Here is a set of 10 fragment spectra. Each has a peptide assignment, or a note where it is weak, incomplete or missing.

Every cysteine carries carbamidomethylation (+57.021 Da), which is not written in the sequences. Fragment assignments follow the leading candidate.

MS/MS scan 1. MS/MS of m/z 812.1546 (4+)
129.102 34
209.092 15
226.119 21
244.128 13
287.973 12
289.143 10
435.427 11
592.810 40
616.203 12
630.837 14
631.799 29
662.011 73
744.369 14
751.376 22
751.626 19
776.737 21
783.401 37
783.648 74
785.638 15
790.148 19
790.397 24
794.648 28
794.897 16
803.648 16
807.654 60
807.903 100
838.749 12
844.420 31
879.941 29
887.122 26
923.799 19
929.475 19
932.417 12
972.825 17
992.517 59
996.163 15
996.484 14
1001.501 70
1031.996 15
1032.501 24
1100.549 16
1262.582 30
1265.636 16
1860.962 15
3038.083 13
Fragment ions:
592.810  y10(2+)
879.941  y15(2+)
992.517  y17(2+)
662.011  y17(3+)
1100.549  y19(2+)
776.737  y20(3+)
1265.636  y22(2+)
929.475  y24(3+)
1001.501  y26(3+)
751.376  y26(4+)
783.401  y27(4+)
244.128  b2
1262.582  b11
631.799  b11(2+)
744.369  b13(2+)
226.119  b2-H2O
807.654  parent-H2O(4+)
807.903  parent-NH3(4+)
751.626  y26(4+)+i
783.648  y27(4+)+i
Rank 1: DKSEQKSDKSEPKSEKTEHRSERAETKA - 0.90

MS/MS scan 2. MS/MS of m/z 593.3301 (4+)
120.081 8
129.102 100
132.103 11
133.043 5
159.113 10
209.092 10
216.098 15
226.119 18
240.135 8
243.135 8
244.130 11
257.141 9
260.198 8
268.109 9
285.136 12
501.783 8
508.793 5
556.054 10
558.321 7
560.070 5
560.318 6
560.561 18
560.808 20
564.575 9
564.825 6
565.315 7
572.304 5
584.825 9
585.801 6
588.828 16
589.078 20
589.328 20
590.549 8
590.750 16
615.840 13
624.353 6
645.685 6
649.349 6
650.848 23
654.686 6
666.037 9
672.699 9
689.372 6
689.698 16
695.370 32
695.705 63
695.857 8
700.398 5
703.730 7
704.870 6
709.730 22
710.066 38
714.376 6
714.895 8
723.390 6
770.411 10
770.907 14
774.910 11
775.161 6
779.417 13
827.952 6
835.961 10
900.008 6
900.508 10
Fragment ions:
132.103  y1
260.198  y2
650.848  y11(2+)
714.895  y12(2+)
779.417  y13(2+)
835.961  y14(2+)
900.008  y15(2+)
709.730  y18(3+)
564.575  y19(4+)
244.130  b2
572.304  b5
700.398  b6
666.037  b17(3+)
770.411  y13-H2O(2+)
770.907  y13-NH3(2+)
226.119  b2-H2O
588.828  parent-H2O(4+)
589.078  parent-NH3(4+)
564.825  y19(4+)+i
589.328  parent-NH3(4+)+i
710.066  y18(3+)+i
900.508  y15(2+)+i
Rank 1: DKTNIKIEKPDRVDQKSDKL - 0.90

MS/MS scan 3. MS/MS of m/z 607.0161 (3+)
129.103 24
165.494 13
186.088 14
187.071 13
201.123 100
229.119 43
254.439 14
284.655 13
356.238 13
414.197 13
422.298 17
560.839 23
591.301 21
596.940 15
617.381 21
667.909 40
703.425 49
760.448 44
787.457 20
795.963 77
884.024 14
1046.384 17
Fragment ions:
560.839  y9(2+)
617.381  y10(2+)
667.909  y11(2+)
703.425  y12(2+)
760.448  y13(2+)
795.963  y14(2+)
229.119  b2
414.197  b4
787.457  y14-NH3(2+)
201.123  a2
186.088  int AN
Rank 1: DLANATIEKPKHGRRL - 0.90

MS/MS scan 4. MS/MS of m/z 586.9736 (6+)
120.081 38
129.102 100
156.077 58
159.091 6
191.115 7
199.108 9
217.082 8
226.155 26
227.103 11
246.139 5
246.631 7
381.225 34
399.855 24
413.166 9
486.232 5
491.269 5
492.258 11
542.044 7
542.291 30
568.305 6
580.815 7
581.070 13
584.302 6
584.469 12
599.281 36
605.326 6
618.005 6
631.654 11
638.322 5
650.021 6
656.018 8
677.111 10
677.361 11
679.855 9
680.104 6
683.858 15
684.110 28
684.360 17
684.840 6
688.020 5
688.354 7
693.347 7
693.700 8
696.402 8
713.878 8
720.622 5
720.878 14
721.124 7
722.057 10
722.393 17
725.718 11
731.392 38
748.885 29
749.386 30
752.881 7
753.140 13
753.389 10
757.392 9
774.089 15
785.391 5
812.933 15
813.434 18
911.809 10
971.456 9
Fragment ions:
156.077  y1
381.225  y3
191.115  y3(2+)
638.322  y5
785.391  y6
971.456  y8
486.232  y8(2+)
599.281  y10(2+)
399.855  y10(3+)
631.654  y16(3+)
684.840  b11(2+)
748.885  b12(2+)
812.933  b13(2+)
542.291  b13(3+)
693.700  b17(3+)
731.392  b18(3+)
774.089  b19(3+)
491.269  y4-H2O
492.258  y4-NH3
246.631  y4-NH3(2+)
217.082  a2
199.108  int PE-CO
226.155  int KP
227.103  int PE
413.166  int PEGE
568.305  int PKDNL
696.402  int PKDNLK
120.081  immonium F
159.091  immonium W
749.386  b12(2+)+i
813.434  b13(2+)+i
Rank 1: DEWRPAERVTQKKPKDNLKPEGEFEQPKH - 0.90

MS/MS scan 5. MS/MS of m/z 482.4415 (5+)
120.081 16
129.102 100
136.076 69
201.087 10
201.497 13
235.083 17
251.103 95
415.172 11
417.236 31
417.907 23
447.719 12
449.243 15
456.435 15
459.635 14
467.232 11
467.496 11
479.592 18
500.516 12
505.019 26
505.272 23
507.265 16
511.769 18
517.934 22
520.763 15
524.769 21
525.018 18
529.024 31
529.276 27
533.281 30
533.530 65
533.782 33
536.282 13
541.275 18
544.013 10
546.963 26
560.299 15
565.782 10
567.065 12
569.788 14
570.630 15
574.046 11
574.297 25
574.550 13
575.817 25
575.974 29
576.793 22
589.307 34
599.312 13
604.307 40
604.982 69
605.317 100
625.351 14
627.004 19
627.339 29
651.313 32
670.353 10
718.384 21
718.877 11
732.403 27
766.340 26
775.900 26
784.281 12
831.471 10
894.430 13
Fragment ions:
651.313  y5
766.340  y6
894.430  y7
447.719  y7(2+)
511.769  y8(2+)
575.817  y9(2+)
625.351  y10(2+)
417.236  y10(3+)
718.384  y12(2+)
775.900  y13(2+)
560.299  y14(3+)
589.307  y15(3+)
627.004  y16(3+)
201.087  y2-H2O
251.103  a2
415.172  int YNH
120.081  immonium F
136.076  immonium Y
627.339  y16(3+)+i
Rank 1: DYNHISKDGEVKKKDFEREA - 0.99

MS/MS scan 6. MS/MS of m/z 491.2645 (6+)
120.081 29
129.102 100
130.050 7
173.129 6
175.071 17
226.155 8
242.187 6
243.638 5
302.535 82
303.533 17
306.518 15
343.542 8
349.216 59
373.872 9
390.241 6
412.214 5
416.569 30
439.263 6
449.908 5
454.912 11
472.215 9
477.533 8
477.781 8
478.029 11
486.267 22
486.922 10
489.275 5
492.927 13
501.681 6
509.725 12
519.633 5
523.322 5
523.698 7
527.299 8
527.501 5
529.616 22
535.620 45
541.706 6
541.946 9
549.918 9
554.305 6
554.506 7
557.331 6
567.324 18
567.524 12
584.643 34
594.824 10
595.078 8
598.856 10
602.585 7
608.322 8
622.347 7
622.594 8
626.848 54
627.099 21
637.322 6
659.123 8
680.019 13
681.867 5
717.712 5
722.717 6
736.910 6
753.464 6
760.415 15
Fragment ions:
486.267  y4
243.638  y4(2+)
472.215  b4
509.725  b9(2+)
Rank 1: DRAEKESSDQKLDKTNIKIEKPDRV - 0.60; another sequence or form - 0.40

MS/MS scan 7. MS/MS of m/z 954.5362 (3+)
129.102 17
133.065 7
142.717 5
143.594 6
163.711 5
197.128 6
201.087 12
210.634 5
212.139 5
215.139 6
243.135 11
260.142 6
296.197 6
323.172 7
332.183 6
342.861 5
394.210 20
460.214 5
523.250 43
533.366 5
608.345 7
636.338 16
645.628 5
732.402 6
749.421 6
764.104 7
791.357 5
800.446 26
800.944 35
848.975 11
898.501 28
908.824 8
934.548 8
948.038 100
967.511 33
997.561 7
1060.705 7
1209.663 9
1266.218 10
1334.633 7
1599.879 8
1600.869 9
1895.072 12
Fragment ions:
332.183  y3
967.511  y9
260.142  b2
1599.879  b14
800.446  b14(2+)
848.975  b15(2+)
898.501  b16(2+)
1895.072  b17
948.038  b17(2+)
201.087  y2-H2O
197.128  int PV
215.139  int EI-CO
243.135  int EI
296.197  int PVV
323.172  int PPQ
394.210  int PPQA
523.250  int PPQAE
636.338  int PPQAEI
800.944  b14(2+)+i
1600.869  b14+i
Rank 1: MKLKKPKTDTEEVAPVVPPQAEIIEA - 0.60; another sequence or form - 0.40

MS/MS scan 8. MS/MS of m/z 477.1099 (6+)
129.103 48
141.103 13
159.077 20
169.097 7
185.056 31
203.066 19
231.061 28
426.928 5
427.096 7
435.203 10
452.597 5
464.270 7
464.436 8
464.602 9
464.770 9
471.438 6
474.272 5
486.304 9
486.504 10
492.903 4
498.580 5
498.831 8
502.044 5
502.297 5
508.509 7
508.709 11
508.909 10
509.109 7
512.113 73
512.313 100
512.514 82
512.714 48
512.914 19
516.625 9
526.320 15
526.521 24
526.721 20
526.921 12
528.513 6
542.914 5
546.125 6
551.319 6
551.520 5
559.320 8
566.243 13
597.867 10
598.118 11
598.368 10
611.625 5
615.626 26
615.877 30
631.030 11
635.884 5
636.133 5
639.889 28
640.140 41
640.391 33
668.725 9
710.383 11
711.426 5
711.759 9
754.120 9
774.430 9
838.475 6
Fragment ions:
435.203  y3
566.243  y4
710.383  y11(2+)
774.430  y12(2+)
516.625  y12(3+)
838.475  y13(2+)
559.320  y13(3+)
631.030  y15(3+)
668.725  y16(3+)
711.426  y17(3+)
754.120  y18(3+)
426.928  y21(6+)
231.061  b2
203.066  a2
474.272  parent-NH3(6+)
427.096  y21(6+)+i
711.759  y17(3+)+i
Rank 1: DDAPAKKKLSKKKLARQKEKMMRE - 0.90

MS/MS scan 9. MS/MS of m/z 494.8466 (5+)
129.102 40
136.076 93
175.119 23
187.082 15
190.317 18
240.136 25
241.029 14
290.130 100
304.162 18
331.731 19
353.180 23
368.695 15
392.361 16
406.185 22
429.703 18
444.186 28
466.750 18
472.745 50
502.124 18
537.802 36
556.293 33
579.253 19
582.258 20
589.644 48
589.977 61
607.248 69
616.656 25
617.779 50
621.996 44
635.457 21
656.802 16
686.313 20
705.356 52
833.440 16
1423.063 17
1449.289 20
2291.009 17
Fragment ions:
175.119  y1
304.162  y2
705.356  y6
353.180  y6(2+)
833.440  y7
537.802  y9(2+)
589.644  y15(3+)
621.996  y16(3+)
444.186  b4
607.248  b5
472.745  y8-NH3(2+)
579.253  a5
136.076  immonium Y
589.977  y15(3+)+i
Rank 1: DDRGYPTSRNAYLQKGSEKER - 0.90

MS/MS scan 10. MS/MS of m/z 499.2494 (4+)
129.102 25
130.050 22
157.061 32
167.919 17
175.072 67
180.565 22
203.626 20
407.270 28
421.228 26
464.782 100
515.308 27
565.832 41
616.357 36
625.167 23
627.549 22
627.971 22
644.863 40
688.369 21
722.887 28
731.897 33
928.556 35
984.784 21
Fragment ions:
928.556  y8
464.782  y8(2+)
515.308  y9(2+)
565.832  y10(2+)
616.357  y11(2+)
644.863  y12(2+)
688.369  y13(2+)
731.897  y14(2+)
722.887  y14-H2O(2+)
175.072  a2
Rank 1: DSNSQSSGTTTPAKRLKTD - 0.90

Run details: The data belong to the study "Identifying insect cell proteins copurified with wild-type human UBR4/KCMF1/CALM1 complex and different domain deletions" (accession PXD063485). Sample organism: Trichoplusia ni. Sample details: strain: High Five cells; material: purified recombinant human UBR4/KCMF1/CALM1 complex with copurified insect proteins; extract: HisTrap affinity and size-exclusion purification. The protease used was Asp-N. Fragmentation: HCD; instrument: Orbitrap Exploris 480.